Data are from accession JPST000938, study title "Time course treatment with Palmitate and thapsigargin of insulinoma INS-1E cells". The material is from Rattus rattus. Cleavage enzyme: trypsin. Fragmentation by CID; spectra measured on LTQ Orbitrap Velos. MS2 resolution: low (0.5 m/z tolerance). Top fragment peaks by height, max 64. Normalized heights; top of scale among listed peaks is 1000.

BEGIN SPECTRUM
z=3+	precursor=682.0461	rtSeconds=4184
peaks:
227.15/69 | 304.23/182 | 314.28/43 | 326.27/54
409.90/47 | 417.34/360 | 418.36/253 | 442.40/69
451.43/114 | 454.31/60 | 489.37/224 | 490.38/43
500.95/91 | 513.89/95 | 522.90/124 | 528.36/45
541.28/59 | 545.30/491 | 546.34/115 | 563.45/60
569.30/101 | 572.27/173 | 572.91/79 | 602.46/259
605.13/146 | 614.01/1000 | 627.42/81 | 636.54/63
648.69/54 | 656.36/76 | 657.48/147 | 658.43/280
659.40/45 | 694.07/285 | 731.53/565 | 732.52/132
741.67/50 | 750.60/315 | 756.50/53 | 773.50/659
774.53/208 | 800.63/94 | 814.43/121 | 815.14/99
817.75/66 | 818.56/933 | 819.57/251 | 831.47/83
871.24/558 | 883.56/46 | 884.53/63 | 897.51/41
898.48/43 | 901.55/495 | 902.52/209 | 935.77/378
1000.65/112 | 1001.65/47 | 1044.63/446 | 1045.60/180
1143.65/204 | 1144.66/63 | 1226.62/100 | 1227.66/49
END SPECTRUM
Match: (itraq8)-LALESPEVQDLQLER
Probability correct: 99%
Modifications: an iTRAQ 8-plex tag on the N-terminus
Formula: C82[13C]7H150N23[15N]O30
Precursor mass error: +0.5 ppm
Share of listed intensity explained: 88%
From protein: Vacuolar protein sorting 37C (Yeast) (Predicted) (Vps37c, M0R461)
Neutral mass: 2043.116 Da
Order not fixed by the main ion series: L1-A2, P6-E7
Ion assignments: [(614.01, "y_10++"), (818.56, "b_5"), (773.50, "y_6"), (731.53, "b_4"), (871.24, "b_13++"), (901.55, "y_7"), (545.30, "y_4"), (1044.63, "b_7"), (935.77, "b_14++"), (417.34, "y_3"), (750.60, "b_11++"), (694.07, "b_10++"), (658.43, "y_5"), (602.46, "b_3"), (819.57, "b_5 isotope"), (489.37, "b_2"), (902.52, "y_7 isotope"), (774.53, "y_6 isotope"), (1143.65, "b_8"), (304.23, "y_2"), (1045.60, "b_7 isotope"), (572.27, "b_8++"), (657.48, "y_11++"), (732.52, "b_4 isotope"), (522.90, "b_7++"), (546.34, "y_4 isotope"), (451.43, "y_7++"), (1000.65, "y_8"), (1226.62, "y_10"), (513.89, "b_7-H2O++"), (800.63, "b_5-H2O"), (500.95, "y_8++"), (627.42, "b_9-H2O++"), (442.40, "y_7-H2O++"), (636.54, "b_9++"), (1144.66, "b_8 isotope"), (884.53, "y_7-NH3"), (563.45, "b_8-H2O++"), (756.50, "y_6-NH3"), (741.67, "b_11-H2O++"), (1227.66, "y_10 isotope"), (1001.65, "y_8 isotope"), (883.56, "y_7-H2O"), (528.36, "y_4-NH3"), (659.40, "y_5 isotope"), (490.38, "b_2 isotope"), (897.51, "b_6-H2O")]